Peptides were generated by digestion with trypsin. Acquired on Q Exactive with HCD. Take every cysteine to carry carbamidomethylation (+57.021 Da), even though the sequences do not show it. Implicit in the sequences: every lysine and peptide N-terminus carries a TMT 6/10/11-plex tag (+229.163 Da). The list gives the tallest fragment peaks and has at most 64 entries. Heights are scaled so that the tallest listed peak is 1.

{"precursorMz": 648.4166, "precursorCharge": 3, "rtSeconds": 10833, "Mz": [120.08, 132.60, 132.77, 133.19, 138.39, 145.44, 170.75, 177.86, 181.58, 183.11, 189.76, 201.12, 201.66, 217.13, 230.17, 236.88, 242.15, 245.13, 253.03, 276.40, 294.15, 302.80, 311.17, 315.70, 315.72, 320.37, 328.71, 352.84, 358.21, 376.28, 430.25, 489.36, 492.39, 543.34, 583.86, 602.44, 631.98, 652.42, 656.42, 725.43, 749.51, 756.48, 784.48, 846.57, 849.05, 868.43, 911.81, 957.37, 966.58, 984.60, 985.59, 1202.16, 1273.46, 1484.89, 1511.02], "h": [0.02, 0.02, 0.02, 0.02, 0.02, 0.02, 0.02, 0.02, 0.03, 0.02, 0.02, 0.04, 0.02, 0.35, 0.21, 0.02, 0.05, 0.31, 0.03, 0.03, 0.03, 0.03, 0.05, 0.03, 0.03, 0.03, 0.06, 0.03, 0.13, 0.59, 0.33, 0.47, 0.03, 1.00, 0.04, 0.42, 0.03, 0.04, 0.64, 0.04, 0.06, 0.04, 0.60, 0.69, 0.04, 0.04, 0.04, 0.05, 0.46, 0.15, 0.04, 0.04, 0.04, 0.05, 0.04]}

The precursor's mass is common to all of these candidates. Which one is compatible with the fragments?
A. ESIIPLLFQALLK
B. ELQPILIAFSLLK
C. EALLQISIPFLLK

Best fit: C

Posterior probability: 0.99
Labelled peaks: {"b3": 543.34, "y5": 846.57, "b4": 656.42, "b5": 784.48, "y1": 376.28, "y2": 489.36, "b7-18": 966.58, "y3": 602.44, "int. PF-28": 217.13, "b2": 430.25, "int. PF": 245.13, "tag ion": 230.17, "b7": 984.60, "int. IPF": 358.21, "y4": 749.51, "int. LQ": 242.15, "a5": 756.48, "int. IS": 201.12, "immonium F": 120.08, "int. IS-18": 183.11}